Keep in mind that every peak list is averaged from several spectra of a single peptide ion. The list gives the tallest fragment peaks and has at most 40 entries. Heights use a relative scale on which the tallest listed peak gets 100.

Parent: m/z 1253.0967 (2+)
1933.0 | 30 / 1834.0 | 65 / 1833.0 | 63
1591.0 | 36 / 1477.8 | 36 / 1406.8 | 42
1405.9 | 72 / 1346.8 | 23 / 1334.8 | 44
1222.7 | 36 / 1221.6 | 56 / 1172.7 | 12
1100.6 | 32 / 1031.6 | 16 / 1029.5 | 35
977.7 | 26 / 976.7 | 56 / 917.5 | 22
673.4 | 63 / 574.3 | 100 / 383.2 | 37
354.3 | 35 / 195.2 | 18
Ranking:
  DTHGYVGADLAALC[Carbamidomethyl]TEAALQC[Carbamidomethyl]IR | 90%
Formula: C105H169N31O36S2
Share of listed intensity explained: 71%
Bond coverage: 7 of 22
Order taken from the database: D1-H3, G4-Y5, G7-L10, C14-R23
Marked peaks:
1221.6: y10
1334.8: y11
1405.9: y12
1833.0: y17
354.3: b3
574.3: b5
673.4: b6
1029.5: b10
1100.6: b11
383.2: a4
1222.7: y10 13C
1406.8: y12 13C
1834.0: y17 13C

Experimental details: The biological material was derived from Zea mays. How were the ions fragmented? By HCD. Fragment m/z values are accurate only to about 0.5.